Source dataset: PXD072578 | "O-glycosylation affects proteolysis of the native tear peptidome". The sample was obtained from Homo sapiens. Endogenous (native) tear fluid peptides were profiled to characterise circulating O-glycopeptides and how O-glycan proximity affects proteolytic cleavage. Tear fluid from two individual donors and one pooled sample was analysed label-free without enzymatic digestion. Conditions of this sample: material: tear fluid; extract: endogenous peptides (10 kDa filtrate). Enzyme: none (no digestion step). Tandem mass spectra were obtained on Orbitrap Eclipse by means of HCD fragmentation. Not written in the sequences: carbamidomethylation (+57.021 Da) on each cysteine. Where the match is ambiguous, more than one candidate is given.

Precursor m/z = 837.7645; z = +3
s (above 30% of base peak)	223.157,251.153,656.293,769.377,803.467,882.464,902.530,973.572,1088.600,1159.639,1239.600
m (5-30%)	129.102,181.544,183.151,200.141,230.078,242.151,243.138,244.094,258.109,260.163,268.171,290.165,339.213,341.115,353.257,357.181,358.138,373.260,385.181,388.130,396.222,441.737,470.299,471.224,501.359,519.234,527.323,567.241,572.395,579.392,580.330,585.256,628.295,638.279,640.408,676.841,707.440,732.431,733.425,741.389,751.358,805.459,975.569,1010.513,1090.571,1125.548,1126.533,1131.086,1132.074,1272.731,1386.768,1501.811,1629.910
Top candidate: HLSCSALLQDNIADAVACAKRVV, 99%
Formula: C105H179N33O34S2 | Monoisotopic mass: 2510.2734 Da | Matched intensity: 77% | Cleavages seen: 17 of 22 | Source protein: Lysozyme C (LYZ, P61626) | Neutral mass: 2510.272 Da
Peaks accounted for: [(1159.639, "y11"), (769.377, "b7"), (803.467, "y7"), (251.153, "b2"), (973.572, "y9"), (1088.600, "y10"), (656.293, "b6"), (223.157, "a2"), (882.464, "b8"), (902.530, "y8"), (1239.600, "b11"), (732.431, "y6"), (242.151, "int(LQ)"), (1131.086, "y21++"), (1125.548, "b10"), (638.279, "b6-H2O"), (1501.811, "y14"), (373.260, "y3"), (676.841, "b12++"), (1272.731, "y12"), (1010.513, "b9"), (244.094, "int(QD)"), (572.395, "y5"), (357.181, "int(LQD)"), (441.737, "b8++"), (1386.768, "y13"), (471.224, "int(LQDN)"), (230.078, "int(DN)"), (200.141, "int(AK)"), (501.359, "y4"), (258.109, "int(ADA)"), (580.330, "y11++"), (751.358, "b7-H2O"), (628.295, "a6"), (358.138, "int(QDN)"), (567.241, "b5-H2O"), (585.256, "b5")]